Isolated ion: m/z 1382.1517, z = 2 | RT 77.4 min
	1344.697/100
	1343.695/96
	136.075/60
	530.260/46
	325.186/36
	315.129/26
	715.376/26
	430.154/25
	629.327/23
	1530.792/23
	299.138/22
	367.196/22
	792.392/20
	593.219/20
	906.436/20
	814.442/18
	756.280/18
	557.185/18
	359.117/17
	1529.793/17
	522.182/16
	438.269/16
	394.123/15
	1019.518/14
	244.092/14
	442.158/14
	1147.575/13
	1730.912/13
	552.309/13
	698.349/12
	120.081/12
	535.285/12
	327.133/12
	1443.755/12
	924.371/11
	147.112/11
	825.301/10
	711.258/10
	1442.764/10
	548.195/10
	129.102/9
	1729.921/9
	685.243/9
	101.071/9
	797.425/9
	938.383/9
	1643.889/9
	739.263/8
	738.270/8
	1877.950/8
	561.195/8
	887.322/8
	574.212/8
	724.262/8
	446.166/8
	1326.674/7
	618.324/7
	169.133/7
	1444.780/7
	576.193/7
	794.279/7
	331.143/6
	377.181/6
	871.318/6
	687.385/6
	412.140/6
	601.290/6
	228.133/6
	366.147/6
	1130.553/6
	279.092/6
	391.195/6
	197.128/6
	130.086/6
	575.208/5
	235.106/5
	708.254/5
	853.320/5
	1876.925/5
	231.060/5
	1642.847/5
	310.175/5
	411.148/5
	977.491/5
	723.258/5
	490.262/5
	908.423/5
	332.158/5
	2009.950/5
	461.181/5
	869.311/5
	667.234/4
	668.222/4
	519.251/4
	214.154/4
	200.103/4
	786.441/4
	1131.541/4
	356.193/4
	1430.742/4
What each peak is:
101.071  immonium Q
120.081  immonium F
129.102  y1-H2O
130.086  y1-NH3
136.075  immonium Y
147.112  y1
169.133  VP-CO internal
197.128  VP internal
200.103  QA internal
228.133  VQ internal
231.060  DD internal
235.106  FS internal
244.092  DQ internal
299.138  a2
310.175  y2
315.129  DQA internal
325.186  PVQ internal
327.133  b2
331.143  QAM internal
356.193  QLN internal
359.117  DDQ internal
366.147  MFS internal
367.196  y3
377.181  NYV internal
391.195  LNY internal
394.123  YDD internal
430.154  DDQA internal
438.269  PVQL internal
442.158  b3
446.166  DQAM internal
490.262  LNYV internal
519.251  QLNY internal
522.182  YDDQ internal
530.260  y4
552.309  PVQLN internal
557.185  b4
629.327  y5
667.234  b5-H2O
668.222  b5-NH3
685.243  b5
715.376  PVQLNY internal
738.270  b6-H2O
756.280  b6
792.392  y6
869.311  b7-H2O
887.322  b7
906.436  y7
1019.518  y8
1130.553  y9-NH3
1147.575  y9
1326.674  y11-NH3
1343.695  y11
1344.697  y11 M+1
1442.764  y12
1443.755  y12 M+1
1529.793  y13
1530.792  y13 M+1
1729.921  y15
1730.912  y15 M+1
Suggested sequence: YYDDQAMFSLSVPVQLNYVYGYK
Confidence: 0.99
Modified residues: none | Calculated monoisotopic mass: 2762.2938 Da | Cleavages seen: 19 of 22 | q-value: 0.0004 | Precursor neutral mass: 2762.289 Da | Stretches of unproven order: S9-L10, P13-V14

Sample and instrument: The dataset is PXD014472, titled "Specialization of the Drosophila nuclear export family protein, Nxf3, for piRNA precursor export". The sample was sourced from Drosophila melanogaster. Sample details: strain: w1118; material: ovary; genotype: wild type (control); time: 3-5 days old; treatment: Nxf3 immunoprecipitation; extract: anti-Nxf3 immunoprecipitate, on-bead trypsin digest. The protein sample was treated with trypsin for digestion. The instrument in this experiment was Q Exactive HF; ions were fragmented by HCD.